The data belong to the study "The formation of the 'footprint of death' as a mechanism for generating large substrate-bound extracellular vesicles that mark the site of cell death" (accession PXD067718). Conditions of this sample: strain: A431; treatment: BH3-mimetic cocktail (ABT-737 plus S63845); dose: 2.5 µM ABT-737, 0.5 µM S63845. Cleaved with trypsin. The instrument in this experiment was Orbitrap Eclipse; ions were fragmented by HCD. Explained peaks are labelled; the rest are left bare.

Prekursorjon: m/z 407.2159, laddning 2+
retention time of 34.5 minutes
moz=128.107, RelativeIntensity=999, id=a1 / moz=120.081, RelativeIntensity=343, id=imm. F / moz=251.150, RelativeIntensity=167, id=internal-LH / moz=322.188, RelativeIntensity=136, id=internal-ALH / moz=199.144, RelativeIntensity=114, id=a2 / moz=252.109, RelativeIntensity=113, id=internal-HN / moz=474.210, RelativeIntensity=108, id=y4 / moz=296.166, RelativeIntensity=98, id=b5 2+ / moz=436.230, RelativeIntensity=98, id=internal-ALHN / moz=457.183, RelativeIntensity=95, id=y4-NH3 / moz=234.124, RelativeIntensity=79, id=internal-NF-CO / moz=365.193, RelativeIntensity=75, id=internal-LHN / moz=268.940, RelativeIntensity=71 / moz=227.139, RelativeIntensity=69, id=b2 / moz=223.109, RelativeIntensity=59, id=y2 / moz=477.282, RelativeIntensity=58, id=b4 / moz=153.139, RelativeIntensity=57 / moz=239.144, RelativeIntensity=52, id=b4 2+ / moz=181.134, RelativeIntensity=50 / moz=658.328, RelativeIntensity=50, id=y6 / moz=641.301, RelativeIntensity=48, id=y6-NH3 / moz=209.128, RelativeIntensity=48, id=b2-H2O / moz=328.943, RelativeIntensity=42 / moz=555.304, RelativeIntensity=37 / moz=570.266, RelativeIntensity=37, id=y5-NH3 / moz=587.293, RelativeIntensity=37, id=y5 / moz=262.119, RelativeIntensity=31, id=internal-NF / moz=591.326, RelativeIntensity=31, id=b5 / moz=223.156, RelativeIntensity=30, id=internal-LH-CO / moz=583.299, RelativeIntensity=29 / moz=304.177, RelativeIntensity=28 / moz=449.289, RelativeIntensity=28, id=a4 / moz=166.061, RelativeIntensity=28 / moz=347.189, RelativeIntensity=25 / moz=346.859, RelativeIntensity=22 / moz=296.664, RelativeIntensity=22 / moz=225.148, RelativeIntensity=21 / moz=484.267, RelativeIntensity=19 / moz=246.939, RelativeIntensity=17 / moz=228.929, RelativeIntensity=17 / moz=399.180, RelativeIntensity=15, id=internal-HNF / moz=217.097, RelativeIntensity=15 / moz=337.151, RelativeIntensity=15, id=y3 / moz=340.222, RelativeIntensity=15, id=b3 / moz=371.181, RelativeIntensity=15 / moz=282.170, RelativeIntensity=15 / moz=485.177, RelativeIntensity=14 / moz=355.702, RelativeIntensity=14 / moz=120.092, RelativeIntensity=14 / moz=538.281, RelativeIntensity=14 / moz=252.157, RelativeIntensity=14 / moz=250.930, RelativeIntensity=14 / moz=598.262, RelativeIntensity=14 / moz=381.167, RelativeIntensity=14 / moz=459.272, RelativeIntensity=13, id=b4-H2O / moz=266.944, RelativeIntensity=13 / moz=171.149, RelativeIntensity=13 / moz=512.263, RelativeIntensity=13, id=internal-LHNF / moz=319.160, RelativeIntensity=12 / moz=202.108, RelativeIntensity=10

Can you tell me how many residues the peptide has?
It has 7 residues.

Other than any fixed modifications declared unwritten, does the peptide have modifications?
Yes, list acetylation on the N-terminus.

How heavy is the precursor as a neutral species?
812.417 Da, obtained as 2 × (m/z − 1.00728).

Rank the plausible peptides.
(+42.01)-LALHNFG
How sure: fairly high
Could also be: n/a